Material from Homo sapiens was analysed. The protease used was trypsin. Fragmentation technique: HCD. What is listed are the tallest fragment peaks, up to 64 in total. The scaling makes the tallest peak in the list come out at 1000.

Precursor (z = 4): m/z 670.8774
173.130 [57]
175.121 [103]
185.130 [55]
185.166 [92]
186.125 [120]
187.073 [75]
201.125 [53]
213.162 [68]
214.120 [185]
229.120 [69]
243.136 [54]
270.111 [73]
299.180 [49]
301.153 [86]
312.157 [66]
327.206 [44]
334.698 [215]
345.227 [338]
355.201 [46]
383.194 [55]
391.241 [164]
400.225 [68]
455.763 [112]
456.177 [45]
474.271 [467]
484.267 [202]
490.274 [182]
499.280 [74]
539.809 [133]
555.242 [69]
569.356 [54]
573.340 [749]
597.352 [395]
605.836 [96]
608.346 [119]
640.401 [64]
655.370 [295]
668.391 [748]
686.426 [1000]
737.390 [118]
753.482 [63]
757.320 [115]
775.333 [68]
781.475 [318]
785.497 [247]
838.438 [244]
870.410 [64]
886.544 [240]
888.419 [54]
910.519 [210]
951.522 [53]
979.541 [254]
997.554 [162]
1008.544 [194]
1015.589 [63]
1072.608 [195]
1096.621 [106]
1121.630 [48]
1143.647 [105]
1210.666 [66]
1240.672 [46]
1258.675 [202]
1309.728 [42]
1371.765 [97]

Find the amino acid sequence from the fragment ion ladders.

The precursor ion at m/z 670.8774 carries charge 4+, so its neutral mass is 2679.480 Da.

y series read C-terminus first; origin at water plus a proton (19.018):
y1 175.121: +156.103 = R
y3 345.227: +170.106 = perhaps A + V, or G + L/I (order unknown)
y4 474.271: +129.044 = E
y5 573.340: +99.069 = V
y6 686.426: +113.086 = L/I
y7 785.497: +99.071 = V
y8 886.544: +101.047 = T
y9 1015.589: +129.045 = E
y10 1072.608: +57.019 = G
y11 1143.647: +71.039 = A
y12 1258.675: +115.028 = D
y13 1371.765: +113.090 = L/I
From: last y ion; to: whole peptide (MH+); difference: 1308.72 = an unassigned stretch

In the b series, reading runs from the N-terminus and begins at a proton (1.007):
b? 484.267: +483.260 = an unassigned stretch
b? 597.352: +113.085 = L/I
b? 668.391: +71.039 = A
b? 781.475: +113.084 = L/I
b? 910.519: +129.044 = E
b? 997.554: +87.035 = S
b? 1096.621: +99.067 = V
b? 1210.666: +114.045 = N
b? 1309.728: +99.062 = V

So far the sequence reads [483.260]LALESVNVLDAGETVLVE[170.106]R, with masses in place of the unread parts. L = Leu or Ile.

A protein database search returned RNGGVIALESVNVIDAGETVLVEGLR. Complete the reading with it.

RNGGV weighs 483.255, for the gap of 483.260.
GL weighs 170.106, for the gap of 170.106.
The peptide's calculated mass is 2679.456 Da.

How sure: 99%
Fragment matches: 686.426 is y_6; 573.340 is y_5; 668.391 is b_7; 474.271 is y_4; 597.352 is b_6; 345.227 is y_3; 781.475 is b_8; 655.370 is b_13²⁺; 979.541 is b_10-H2O; 785.497 is y_7; 886.544 is y_8; 334.698 is b_7²⁺; 910.519 is b_9; 1258.675 is y_12; 484.267 is b_5; 1072.608 is y_10; 214.120 is VN internal; 490.274 is b_10-H2O²⁺; 391.241 is b_8²⁺; 997.554 is b_10; 539.809 is b_11-H2O²⁺; 186.125 is VN-CO internal; 455.763 is b_9²⁺; 1096.621 is b_11; 1143.647 is y_11; 175.121 is y_1; 1371.765 is y_13; 605.836 is b_12²⁺; 185.166 is VI-CO internal; 301.153 is SVN internal; 187.073 is DA internal; 499.280 is b_10²⁺; 229.120 is ID internal; 213.162 is VI internal; 400.225 is SVNV internal; 1210.666 is b_12; 1015.589 is y_9; 753.482 is a_8; 173.130 is TV-CO internal; 185.130 is IA internal; 243.136 is LE internal; 569.356 is a_6; 201.125 is TV internal; 299.180 is b_6²⁺; 1240.672 is y_12-H2O; 327.206 is NVI internal; 1309.728 is b_13